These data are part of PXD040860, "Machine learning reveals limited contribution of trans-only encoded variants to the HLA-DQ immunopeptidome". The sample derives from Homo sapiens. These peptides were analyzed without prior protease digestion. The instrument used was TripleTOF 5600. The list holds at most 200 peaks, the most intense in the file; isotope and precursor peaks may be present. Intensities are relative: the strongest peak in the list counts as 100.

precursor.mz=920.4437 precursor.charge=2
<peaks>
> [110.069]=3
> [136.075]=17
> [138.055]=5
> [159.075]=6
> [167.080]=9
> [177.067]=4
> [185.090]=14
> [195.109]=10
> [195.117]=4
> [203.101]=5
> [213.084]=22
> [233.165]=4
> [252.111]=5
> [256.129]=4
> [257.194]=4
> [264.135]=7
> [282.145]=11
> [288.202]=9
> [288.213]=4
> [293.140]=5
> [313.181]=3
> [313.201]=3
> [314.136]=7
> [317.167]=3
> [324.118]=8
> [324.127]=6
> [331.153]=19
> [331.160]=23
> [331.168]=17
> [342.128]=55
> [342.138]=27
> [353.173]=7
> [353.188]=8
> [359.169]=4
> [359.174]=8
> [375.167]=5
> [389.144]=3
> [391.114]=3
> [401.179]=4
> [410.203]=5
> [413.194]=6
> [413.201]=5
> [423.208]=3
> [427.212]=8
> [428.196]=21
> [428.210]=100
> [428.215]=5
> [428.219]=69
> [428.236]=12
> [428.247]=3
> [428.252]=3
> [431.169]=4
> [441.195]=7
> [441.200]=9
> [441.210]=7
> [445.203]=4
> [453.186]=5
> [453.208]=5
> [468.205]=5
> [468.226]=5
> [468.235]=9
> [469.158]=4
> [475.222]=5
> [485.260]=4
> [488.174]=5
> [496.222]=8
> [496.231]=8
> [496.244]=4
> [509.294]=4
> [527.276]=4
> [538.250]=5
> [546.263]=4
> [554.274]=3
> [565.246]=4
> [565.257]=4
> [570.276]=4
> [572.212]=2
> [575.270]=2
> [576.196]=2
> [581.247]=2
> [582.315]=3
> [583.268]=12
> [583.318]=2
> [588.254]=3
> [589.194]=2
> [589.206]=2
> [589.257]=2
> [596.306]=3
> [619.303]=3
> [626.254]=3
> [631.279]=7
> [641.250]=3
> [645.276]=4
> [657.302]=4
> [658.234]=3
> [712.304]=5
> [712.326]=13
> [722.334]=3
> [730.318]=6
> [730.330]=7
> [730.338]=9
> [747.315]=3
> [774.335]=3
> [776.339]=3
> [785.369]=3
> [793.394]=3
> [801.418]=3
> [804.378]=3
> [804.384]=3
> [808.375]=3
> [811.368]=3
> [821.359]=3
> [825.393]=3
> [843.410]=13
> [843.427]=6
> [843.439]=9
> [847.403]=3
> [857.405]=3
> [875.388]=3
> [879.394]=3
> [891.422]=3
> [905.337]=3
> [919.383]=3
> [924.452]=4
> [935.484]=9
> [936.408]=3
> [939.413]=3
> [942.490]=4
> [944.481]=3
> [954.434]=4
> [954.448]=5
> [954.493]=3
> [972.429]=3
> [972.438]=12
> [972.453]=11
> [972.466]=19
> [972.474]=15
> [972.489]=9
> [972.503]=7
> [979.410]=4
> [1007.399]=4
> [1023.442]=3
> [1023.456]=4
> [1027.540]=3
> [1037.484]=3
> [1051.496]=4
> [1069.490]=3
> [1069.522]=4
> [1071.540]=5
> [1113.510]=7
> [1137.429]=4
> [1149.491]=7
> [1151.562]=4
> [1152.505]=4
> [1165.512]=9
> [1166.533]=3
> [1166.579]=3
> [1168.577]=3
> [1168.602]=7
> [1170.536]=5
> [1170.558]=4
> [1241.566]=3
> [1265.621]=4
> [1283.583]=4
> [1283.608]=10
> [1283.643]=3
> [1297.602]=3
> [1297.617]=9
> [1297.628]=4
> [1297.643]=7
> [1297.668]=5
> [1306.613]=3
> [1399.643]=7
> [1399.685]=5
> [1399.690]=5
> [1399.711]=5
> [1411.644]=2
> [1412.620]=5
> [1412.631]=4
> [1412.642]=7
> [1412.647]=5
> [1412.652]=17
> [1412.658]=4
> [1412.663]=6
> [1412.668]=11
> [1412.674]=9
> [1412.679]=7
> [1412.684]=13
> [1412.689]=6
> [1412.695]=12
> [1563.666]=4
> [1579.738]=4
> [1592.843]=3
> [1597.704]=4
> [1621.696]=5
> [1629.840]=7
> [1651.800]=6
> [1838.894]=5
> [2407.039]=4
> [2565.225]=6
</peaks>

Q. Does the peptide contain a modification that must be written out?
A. Nope.

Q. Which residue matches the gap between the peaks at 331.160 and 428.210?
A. The spacing comes out at 97.050. That corresponds to proline (P), residue mass 97.053.

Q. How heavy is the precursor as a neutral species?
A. Neutral mass = 2 × (m/z − 1.00728) = 1838.873 Da.

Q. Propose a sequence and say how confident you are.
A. DPEVPFNHSFIEPPSAG (0.99)

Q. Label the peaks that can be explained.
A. 428.210 [y5] | 342.128 [b3] | 331.160 [y4] | 213.084 [b2] | 185.090 [a2] | 583.268 [int(PFNHS)] | 282.145 [int(PPS)] | 1283.608 [b11] | 441.200 [b4] | 324.118 [b3-H2O] | 496.231 [int(PFNH)] | 314.136 [a3] | 730.330 [int(PFNHSF)] | 264.135 [int(PPS-H2O)] | 1170.536 [b10] | 410.203 [y5-H2O] | 538.250 [b5] | 1399.685 [y13] | 1412.647 [b12] | 413.201 [a4] | 1023.456 [b9] | 359.169 [int(PFN)] | 1265.621 [b11-H2O] | 1152.505 [b10-H2O] | 256.129 [int(PSA)] | 110.069 [imm. H] | 936.408 [b8] | 847.403 [b15++]

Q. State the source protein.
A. Scavenger receptor class F member 1 (SCARF1, Q14162), residues 500 to 516.